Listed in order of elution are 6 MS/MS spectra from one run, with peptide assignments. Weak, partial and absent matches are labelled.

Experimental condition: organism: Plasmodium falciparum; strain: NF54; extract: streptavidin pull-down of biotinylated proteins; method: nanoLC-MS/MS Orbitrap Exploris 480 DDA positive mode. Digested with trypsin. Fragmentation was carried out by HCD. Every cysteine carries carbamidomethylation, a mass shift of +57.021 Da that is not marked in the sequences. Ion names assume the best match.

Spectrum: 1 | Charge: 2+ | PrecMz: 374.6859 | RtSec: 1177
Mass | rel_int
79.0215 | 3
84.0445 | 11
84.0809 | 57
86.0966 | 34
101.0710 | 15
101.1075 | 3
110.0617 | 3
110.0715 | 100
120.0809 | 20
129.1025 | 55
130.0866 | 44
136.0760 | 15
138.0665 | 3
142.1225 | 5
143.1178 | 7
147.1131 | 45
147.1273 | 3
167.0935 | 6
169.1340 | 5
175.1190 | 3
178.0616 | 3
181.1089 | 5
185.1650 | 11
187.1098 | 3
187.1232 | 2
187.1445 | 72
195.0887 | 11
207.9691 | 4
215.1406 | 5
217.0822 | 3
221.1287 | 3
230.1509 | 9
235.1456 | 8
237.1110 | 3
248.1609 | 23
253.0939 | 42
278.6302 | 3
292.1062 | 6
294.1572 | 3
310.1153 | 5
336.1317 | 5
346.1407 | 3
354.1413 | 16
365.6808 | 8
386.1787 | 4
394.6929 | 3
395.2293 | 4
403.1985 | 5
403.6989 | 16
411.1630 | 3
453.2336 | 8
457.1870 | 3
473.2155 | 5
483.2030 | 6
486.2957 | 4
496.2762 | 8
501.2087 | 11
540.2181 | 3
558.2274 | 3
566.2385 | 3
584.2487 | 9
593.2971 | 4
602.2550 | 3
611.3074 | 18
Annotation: no ion series assigned
Peptide call: unidentified

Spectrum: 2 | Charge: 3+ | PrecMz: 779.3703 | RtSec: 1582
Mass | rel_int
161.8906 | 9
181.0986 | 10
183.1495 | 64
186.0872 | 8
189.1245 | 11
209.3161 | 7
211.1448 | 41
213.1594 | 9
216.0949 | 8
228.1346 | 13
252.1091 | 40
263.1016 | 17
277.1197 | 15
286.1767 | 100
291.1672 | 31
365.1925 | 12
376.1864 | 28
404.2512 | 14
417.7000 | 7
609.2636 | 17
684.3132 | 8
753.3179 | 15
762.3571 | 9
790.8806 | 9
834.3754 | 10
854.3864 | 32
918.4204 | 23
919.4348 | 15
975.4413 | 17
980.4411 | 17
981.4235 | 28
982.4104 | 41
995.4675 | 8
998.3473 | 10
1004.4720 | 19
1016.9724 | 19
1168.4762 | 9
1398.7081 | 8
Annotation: no ion series assigned
Peptide call: no confident match

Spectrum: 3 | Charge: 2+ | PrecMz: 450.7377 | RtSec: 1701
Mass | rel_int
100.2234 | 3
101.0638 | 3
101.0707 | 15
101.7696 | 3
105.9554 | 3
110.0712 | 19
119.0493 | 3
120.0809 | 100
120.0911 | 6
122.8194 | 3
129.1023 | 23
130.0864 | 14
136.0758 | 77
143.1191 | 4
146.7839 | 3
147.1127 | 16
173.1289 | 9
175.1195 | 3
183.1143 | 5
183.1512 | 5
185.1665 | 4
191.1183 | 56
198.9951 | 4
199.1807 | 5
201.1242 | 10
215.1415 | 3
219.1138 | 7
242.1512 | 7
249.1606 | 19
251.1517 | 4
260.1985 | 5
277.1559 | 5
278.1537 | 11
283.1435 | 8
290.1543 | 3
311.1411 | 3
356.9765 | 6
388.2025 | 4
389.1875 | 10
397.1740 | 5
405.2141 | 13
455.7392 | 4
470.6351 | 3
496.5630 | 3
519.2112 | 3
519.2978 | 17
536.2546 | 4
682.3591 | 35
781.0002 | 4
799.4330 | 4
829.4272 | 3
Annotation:
- immonium F, 120.0809
- immonium Y, 136.0758
- a2, 191.1183
- y5, 682.3591
- y1-H2O, 129.1023
- int(YL-CO), 249.1606
- y4, 519.2978
- y1, 147.1127
- immonium Q, 101.0707
- y1-NH3, 130.0864
- int(YLQ), 405.2141
- y2, 278.1537
- y3-NH3, 389.1875
- int(FY-CO), 283.1435
- b2, 219.1138
- int(LQ), 242.1512
- int(YL), 277.1559
- y3-H2O, 388.2025
- int(YLQM), 536.2546
- y6, 829.4272
- int(FY), 311.1411
Peptide call: AFYLQMK
P(correct): 85%

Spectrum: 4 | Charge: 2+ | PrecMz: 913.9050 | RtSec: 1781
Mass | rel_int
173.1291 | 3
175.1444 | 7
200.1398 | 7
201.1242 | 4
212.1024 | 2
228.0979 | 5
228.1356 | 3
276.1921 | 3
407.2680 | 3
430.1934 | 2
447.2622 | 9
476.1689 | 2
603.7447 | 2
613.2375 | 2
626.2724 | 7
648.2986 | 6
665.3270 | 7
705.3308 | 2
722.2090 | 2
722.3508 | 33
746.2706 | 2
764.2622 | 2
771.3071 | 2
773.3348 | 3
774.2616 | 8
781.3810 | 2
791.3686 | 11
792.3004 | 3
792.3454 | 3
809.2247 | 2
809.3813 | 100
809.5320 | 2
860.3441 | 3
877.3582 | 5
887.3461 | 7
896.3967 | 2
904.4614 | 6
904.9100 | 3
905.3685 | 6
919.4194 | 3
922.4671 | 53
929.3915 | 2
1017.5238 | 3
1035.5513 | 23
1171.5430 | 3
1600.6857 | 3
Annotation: no ion series assigned
Peptide call: unknown

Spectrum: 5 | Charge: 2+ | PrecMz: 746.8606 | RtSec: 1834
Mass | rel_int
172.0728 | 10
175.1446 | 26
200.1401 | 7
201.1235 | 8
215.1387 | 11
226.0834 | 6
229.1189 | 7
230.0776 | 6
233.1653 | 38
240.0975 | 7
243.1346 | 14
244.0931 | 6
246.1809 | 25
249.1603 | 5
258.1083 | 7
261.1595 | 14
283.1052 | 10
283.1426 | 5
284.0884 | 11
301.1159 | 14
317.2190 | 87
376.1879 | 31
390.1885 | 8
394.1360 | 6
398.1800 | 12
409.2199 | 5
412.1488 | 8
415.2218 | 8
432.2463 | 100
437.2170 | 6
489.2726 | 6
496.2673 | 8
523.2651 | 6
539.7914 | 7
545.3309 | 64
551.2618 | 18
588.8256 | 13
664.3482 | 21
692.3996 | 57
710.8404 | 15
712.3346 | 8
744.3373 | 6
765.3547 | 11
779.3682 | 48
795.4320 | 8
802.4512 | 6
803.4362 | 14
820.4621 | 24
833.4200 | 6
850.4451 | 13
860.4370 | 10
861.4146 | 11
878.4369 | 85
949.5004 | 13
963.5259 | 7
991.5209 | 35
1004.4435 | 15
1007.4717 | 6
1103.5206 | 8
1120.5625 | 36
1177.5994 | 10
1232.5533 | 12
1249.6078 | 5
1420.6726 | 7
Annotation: no ion series assigned
Peptide call: unidentified

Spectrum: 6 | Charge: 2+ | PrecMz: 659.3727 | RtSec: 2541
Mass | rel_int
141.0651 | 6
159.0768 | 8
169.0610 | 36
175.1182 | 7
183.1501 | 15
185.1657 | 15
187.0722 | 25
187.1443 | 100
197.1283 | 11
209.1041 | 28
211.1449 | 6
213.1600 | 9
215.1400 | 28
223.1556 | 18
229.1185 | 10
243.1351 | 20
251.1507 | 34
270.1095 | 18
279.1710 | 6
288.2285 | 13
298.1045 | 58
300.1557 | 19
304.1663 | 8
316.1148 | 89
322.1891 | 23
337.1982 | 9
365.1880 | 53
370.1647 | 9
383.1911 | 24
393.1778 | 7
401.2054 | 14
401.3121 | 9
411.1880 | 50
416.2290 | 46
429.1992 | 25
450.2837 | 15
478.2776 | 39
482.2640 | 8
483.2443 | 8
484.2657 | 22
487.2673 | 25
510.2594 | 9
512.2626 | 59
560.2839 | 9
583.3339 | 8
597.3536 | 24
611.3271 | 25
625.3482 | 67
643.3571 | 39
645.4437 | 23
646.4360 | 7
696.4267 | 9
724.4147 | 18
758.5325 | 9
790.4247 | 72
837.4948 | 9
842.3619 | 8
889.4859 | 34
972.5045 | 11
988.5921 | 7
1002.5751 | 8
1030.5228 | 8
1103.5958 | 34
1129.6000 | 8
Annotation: no ion series assigned
Peptide call: none found